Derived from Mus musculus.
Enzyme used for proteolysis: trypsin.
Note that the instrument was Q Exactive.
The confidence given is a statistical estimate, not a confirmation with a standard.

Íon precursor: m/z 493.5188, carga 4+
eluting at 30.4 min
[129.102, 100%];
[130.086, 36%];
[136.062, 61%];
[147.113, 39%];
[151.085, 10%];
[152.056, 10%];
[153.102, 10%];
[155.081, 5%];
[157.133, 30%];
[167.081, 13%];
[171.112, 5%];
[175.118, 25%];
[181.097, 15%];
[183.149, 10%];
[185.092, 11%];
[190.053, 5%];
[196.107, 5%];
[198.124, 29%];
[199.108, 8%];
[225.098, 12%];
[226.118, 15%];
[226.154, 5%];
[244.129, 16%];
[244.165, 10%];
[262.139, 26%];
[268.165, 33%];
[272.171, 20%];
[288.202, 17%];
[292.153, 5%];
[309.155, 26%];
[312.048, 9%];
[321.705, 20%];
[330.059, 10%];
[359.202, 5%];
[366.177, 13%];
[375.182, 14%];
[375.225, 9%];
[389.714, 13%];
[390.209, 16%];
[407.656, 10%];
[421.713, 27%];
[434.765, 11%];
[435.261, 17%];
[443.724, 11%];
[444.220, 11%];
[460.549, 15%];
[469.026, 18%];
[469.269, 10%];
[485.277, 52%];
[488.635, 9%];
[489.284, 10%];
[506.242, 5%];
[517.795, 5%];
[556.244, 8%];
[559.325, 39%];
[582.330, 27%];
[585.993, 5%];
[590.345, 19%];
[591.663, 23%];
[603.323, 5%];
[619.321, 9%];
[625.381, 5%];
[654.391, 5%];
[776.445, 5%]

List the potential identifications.
KS(+79.97)PDRKPLPTETLRPR
Posterior probability: 99%

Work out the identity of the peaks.
175.118  y(1)+ +R
272.171  y(2)+ +P
321.705  y(5)++ +TLR
485.277  y(8)++ +PTE
590.345  y(10)++ +PL
654.391  y(11)++ +K
488.635  y(12)+++ +R
559.325  y(14)+++ +PD
625.381  y(5)-NH3+
198.124  b(2)-H3PO4+
469.026  p-H3PO4++++

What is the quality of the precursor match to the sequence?
Error in ppm: -0.1 (calculated m/z 493.5188).

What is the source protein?
Nibrin (Nbn, Q9R207), residues 532 to 547.

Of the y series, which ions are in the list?
y1, y2, y5, y8, y10, y11, y12 and y14.

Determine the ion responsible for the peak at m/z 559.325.
m/z 559.325: y(14)+++, the last 14 residues (PDRKPLPTETLRPR), charge 3+.